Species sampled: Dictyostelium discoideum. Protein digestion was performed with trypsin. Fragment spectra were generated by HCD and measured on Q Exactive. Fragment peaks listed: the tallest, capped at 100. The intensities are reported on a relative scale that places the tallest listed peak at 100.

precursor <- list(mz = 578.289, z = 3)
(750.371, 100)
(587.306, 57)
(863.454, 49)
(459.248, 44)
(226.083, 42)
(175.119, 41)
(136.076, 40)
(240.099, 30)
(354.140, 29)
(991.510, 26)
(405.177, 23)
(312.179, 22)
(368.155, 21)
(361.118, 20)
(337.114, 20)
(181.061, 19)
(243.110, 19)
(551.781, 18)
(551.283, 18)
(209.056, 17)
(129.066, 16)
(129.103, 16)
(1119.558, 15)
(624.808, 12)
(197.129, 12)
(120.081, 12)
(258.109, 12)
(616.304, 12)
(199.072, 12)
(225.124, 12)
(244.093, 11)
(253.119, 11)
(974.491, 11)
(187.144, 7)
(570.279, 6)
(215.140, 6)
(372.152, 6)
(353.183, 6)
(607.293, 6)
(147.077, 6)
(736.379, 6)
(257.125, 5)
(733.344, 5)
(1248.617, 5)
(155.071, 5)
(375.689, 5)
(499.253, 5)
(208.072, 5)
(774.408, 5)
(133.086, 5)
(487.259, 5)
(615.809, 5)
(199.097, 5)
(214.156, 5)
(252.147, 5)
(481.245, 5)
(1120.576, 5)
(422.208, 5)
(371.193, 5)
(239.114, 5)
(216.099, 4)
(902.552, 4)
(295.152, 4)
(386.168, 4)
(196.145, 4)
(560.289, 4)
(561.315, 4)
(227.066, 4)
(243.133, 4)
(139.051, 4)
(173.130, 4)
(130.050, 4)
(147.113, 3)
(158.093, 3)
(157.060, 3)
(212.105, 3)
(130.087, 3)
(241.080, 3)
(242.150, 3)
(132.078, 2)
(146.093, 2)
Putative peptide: ENQLEQQLYQFHR (high)
Explained intensity: 70% | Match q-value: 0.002 | Protein: PH domain-containing protein DDB_G0275795 (DDB_G0275795, Q1ZXL0) | Position in protein: 717-729 | Organism: Dictyostelium discoideum | Termini: one end was not made by the enzyme
Peak annotations: {"y1 +R": 175.119, "y2 +H": 312.179, "y3 +F": 459.248, "y4 +Q": 587.306, "y5 +Y": 750.371, "y5^2": 375.689, "y6 +L": 863.454, "y7 +Q": 991.510, "y8^2 +Q": 560.289, "y9 +E": 1248.617, "y9^2": 624.808, "b2 +EN": 244.093, "b3 +Q": 372.152, "y1-NH3": 158.093, "y2-NH3": 295.152, "y4-NH3": 570.279, "y5-NH3": 733.344, "y7-NH3": 974.491, "y8-NH3^2": 551.781, "y9-H2O^2": 615.809, "y9-NH3^2": 616.304, "y11-H2O^2": 736.379, "b2-H2O": 226.083, "b2-NH3": 227.066, "b3-H2O": 354.140, "a2": 216.099, "int. QL-CO": 214.156, "int. LE-CO": 215.140, "int. LE-H2O": 225.124, "int. EQ-H2O": 240.099, "int. QL": 242.150, "int. NQ": 243.110, "int. LE": 243.133, "int. QQ": 257.125, "int. EQ": 258.109, "int. QLE-H2O": 353.183, "int. EQQ-H2O": 368.155, "int. QLE": 371.193, "int. EQQ": 386.168, "int. QLEQ": 499.253, "imm F": 120.081, "imm Y": 136.076}